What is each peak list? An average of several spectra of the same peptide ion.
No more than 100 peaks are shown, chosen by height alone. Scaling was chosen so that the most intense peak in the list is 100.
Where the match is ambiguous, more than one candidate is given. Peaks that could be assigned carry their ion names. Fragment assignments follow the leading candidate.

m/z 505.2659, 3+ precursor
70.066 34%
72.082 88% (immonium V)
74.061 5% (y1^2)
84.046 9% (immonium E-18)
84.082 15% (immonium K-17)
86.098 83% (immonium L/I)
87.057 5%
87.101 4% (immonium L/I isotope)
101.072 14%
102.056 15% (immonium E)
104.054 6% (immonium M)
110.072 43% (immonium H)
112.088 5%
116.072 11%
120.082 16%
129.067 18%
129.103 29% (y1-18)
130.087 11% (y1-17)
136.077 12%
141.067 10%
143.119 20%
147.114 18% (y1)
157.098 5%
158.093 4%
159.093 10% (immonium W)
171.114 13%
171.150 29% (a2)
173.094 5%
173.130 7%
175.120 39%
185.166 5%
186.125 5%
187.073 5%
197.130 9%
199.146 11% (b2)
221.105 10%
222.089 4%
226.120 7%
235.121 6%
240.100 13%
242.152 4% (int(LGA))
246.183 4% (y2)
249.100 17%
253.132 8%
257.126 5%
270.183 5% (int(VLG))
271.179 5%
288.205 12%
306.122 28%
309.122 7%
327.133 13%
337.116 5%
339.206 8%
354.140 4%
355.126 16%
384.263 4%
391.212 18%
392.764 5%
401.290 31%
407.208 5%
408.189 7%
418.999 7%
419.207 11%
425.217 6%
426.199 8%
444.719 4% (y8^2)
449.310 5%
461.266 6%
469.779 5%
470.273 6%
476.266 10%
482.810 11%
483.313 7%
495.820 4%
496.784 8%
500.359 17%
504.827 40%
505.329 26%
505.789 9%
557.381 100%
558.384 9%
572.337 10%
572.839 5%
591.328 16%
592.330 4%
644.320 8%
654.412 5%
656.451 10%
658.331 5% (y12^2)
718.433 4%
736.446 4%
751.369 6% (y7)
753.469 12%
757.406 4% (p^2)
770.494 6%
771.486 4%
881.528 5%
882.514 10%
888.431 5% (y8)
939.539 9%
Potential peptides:
- VVLGAWHTEGSMVK, probability 0.90
Share of listed intensity explained: 32%
Backbone bonds with an ion: 5 of 13
Source protein: UDP-2,3-diacylglucosamine hydrolase (lpxH, P43341)
Organism: Escherichia coli

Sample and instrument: Organism of origin: Escherichia coli. Fragmentation was done with HCD.